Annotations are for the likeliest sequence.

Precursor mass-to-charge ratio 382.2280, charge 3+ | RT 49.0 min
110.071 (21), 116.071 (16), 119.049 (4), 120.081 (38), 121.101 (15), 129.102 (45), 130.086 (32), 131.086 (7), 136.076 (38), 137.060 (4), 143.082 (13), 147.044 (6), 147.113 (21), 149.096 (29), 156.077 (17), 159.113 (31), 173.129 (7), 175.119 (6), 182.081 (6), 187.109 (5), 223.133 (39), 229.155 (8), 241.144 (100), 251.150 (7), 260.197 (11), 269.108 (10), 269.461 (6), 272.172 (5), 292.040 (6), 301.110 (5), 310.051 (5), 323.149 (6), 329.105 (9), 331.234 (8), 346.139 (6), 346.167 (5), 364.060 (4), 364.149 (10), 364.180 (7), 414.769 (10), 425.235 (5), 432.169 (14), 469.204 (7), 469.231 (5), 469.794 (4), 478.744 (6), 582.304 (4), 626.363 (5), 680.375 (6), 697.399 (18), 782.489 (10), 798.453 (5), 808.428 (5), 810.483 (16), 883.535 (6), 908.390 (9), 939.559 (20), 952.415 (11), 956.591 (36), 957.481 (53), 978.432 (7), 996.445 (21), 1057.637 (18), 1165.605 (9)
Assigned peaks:
* 147.11 = y(1)
* 260.20 = y(2)
* 331.23 = y(3)
* 414.77 = y(7)++
* 956.59 = y(8)
* 1057.64 = y(9)
* 432.17 = b(4)
* 129.10 = y(1)-H2O
* 130.09 = y(1)-NH3
* 939.56 = y(8)-NH3
* 469.79 = y(8)-H2O++
Suggested sequence: STQDRLIALK, probability 0.99
Modifications: none; Chemical formula: C49H89N15O16; Mass error: +0.9 ppm; Share of listed intensity explained: 24%; Backbone bonds with an ion: 7 of 9; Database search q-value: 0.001; Species: Homo sapiens; Measured neutral mass: 1143.662 Da

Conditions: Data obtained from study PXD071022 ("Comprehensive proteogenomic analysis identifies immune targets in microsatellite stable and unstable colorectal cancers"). The origin of the sample is Homo sapiens. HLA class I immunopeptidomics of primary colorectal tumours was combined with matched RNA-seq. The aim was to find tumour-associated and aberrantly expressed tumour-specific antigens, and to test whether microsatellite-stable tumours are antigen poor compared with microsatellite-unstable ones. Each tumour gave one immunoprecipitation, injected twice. Conditions of this sample: material: primary tumor tissue (colon); clinical group: colorectal adenocarcinoma; extract: HLA class I peptides (W6/32 immunoprecipitation). No digest: the peptides were measured without adding a protease. The experiment used Orbitrap Ascend as its mass spectrometer.